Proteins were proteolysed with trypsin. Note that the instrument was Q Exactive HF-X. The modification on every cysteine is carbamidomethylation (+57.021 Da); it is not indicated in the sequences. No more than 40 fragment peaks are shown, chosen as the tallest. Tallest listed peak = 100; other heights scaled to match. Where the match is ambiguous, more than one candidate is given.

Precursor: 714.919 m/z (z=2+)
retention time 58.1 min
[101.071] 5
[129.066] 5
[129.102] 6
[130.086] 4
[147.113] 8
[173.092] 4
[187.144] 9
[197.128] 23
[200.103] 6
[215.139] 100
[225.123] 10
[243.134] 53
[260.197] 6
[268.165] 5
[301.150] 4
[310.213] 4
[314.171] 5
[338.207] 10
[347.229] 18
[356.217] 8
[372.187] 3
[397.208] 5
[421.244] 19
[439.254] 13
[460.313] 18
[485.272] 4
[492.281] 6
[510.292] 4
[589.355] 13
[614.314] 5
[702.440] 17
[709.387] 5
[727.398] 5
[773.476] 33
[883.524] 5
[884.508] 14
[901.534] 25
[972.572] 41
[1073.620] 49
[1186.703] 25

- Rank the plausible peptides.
  EILTAQALELSLK
Probability: 99%

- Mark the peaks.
  - 215.14: a2
- 243.13: b2
- 1073.62: y10
- 972.57: y9
- 773.48: y7
- 1186.70: y11
- 901.53: y8
- 347.23: y3
- 460.31: y4
- 702.44: y6
- 884.51: y8-NH3
- 589.36: y5
- 439.25: b4-H2O
- 338.21: b3-H2O
- 225.12: b2-H2O
- 147.11: y1
- 356.22: b3
- 129.10: y1-H2O
- 200.10: internal AQ
- 260.20: y2
- 709.39: b7-H2O
- 727.40: b7
- 101.07: Imm-Q
- 314.17: internal ALE
- 883.52: y8-H2O
- 301.15: internal TAQ
- 173.09: internal TA
- 510.29: b5-H2O
- 130.09: y1-NH3
- 372.19: internal TAQA

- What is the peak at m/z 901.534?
  Ion: y8. m/z: 901.534. Corresponds to the last 8 residues (QALELSLK), charge 1+.

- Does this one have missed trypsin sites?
  Zero missed sites.

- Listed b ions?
  b2, b3 and b7.